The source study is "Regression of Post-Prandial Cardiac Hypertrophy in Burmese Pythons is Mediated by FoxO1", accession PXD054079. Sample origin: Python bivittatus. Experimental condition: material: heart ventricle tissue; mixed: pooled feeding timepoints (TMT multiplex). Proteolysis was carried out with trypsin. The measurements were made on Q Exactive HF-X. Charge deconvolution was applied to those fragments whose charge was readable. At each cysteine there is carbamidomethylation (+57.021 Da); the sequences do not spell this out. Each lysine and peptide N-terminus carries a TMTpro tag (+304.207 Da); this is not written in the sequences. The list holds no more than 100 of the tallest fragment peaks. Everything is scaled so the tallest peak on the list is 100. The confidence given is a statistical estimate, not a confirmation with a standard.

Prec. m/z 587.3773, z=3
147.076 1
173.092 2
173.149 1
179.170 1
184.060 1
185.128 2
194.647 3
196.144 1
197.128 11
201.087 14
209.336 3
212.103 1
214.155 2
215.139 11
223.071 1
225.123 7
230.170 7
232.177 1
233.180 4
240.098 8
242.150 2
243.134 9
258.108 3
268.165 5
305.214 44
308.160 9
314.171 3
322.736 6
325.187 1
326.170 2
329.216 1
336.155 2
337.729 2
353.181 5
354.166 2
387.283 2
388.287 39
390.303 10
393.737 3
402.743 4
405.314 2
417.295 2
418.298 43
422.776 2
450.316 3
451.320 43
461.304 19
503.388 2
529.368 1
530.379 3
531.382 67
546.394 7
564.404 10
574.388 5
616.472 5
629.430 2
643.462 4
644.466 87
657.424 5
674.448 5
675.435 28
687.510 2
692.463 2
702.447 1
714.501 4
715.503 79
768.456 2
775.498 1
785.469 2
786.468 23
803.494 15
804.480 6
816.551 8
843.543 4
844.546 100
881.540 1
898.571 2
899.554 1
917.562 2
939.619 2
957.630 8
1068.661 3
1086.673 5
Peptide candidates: unknown
Neutral mass: 1759.110 Da